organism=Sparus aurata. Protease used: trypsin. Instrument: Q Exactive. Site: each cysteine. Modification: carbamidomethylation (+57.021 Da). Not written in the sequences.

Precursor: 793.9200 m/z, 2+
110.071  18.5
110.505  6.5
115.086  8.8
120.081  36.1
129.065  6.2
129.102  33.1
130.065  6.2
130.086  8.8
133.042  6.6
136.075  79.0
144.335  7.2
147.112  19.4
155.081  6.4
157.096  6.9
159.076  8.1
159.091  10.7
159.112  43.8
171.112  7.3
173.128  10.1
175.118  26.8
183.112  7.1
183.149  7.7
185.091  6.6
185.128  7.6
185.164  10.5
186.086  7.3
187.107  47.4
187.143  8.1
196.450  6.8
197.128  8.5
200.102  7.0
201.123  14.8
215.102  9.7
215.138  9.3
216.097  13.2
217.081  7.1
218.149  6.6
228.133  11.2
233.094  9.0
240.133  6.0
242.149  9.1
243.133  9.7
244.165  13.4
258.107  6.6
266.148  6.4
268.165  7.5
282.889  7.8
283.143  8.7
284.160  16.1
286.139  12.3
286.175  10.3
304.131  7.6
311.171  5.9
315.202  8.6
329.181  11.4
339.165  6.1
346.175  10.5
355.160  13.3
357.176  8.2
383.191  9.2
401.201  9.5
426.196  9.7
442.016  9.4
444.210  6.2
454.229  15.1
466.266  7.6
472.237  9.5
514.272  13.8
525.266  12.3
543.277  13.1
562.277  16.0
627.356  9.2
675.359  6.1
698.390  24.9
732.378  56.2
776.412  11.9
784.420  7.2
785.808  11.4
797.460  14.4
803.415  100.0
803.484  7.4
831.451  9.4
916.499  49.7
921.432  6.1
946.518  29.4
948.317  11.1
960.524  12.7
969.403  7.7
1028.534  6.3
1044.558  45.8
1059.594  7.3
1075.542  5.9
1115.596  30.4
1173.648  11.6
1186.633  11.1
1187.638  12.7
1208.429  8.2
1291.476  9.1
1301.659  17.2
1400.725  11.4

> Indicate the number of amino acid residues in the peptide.
Length: 15 residues.

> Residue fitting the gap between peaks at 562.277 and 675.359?
The interval measures 113.082 and matches leucine or isoleucine (L/I), residue mass 113.084.

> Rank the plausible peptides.
SVVDAAQIAGLNCLR
Match probability: 99%

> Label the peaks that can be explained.
y1 (175.118); y4 (562.277); y5 (675.359); y6 (732.378); y7 (803.415); y8 (916.499); y9 (1044.558); y10 (1115.596); y11 (1186.633); y12 (1301.659); y13 (1400.725); b2 (187.107); b3 (286.175); b4 (401.201); b5 (472.237); b6 (543.277); b8 (784.420); y9-NH3(2+) (514.272); b3-H2O (268.165); b4-H2O (383.191); b5-H2O (454.229); b6-H2O (525.266); a2 (159.112); internal IAG (242.149); internal DAA (258.107); internal VDA (286.139); internal VDAA (357.176); Imm-C(cam) (133.042); y11+i (1187.638)
Another precursor seems to contribute: SSTCMEHDPYTLYVALNPQR [z=3] - y5 (627.356); y6 (698.390); y7 (797.460); b8 (948.317); y8 (960.524); b10 (1208.429)